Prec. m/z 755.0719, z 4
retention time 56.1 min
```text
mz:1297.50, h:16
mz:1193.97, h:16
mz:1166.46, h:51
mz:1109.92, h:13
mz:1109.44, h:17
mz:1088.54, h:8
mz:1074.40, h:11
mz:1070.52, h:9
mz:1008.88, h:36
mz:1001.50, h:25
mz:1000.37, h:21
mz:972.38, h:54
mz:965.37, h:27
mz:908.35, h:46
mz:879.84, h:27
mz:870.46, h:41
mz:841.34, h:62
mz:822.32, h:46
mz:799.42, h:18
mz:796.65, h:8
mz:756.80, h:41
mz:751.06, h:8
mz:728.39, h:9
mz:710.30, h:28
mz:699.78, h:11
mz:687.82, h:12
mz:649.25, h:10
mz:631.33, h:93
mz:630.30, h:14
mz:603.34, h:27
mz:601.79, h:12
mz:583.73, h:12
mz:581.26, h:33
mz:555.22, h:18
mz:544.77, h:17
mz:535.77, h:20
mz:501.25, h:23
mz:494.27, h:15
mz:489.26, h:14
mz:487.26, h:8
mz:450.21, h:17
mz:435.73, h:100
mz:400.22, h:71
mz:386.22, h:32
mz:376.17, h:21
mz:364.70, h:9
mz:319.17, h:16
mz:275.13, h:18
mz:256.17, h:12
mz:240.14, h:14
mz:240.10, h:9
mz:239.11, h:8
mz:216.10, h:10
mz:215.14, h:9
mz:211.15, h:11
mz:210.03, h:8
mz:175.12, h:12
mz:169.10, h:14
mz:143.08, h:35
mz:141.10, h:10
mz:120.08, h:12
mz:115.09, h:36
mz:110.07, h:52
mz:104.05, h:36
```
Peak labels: 175.12 = y_1 +R; 319.17 = y_3 +GS; 450.21 = y_4 +M; 581.26 = y_5 +M; 710.30 = y_6 +E; 841.34 = y_7 +M; 972.38 = y_8 +M; 1109.44 = y_9 +H; 555.22 = y_9^2; 1166.46 = y_10 +G; 583.73 = y_10^2; 1297.50 = y_11 +M; 649.25 = y_11^2; 699.78 = y_12^2 +T; 756.80 = y_13^2 +N; 822.32 = y_14^2 +M; 879.84 = y_15^2 +N[Deamidated]; 908.35 = y_16^2 +G; 965.37 = y_17^2 +N; 1008.88 = y_18^2 +S; 1074.40 = y_19^2 +M; 1109.92 = y_20^2 +A; 1193.97 = y_22^2 +PA; 143.08 = b_2 +AA; 256.17 = b_3 +L; 494.27 = b_5 +TH; 631.33 = b_6 +H; 728.39 = b_7 +P; 364.70 = b_7^2; 799.42 = b_8 +A; 400.22 = b_8^2; 870.46 = b_9 +A; 435.73 = b_9^2; 1001.50 = b_10 +M; 501.25 = b_10^2; 1088.54 = b_11 +S; 544.77 = b_11^2; 601.79 = b_12^2 +N; 630.30 = b_13^2 +G; 687.82 = b_14^2 +N[Deamidated]; 1000.37 = y_18-NH3^2; 1070.52 = b_11-H2O; 535.77 = b_11-H2O^2; 115.09 = a_2; 603.34 = a_6; 141.10 = internal-PA-CO; 169.10 = internal-PA; 215.14 = internal-LT; 216.10 = internal-NT; 239.11 = internal-TH; 240.14 = internal-PAA; 275.13 = internal-HH; 376.17 = internal-THH; 489.26 = internal-LTHH; 104.05 = imm M; 110.07 = imm H
Peptide: AALTHHPAAMSNGN[Deamidated]MNTMGHMMEMMGSR
Assignment confidence: 99%
Mods: deamidation on N14
Molecular formula: C119H193N39O39S7
Monoisotopic mass: 3016.2363 Da
Error: +7.4 ppm
Share of listed intensity explained: 94%
Backbone bonds with an ion: 24 of 27
Precursor neutral mass: 3016.258 Da
Stretches of unproven order: T4-H5, G26-S27

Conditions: The sample was taken from Homo sapiens. Sample details: strain: U2OS; material: cells; method: Q Exactive HF; fraction: F2. Peptides were generated by digestion with trypsin. Dissociation method: HCD.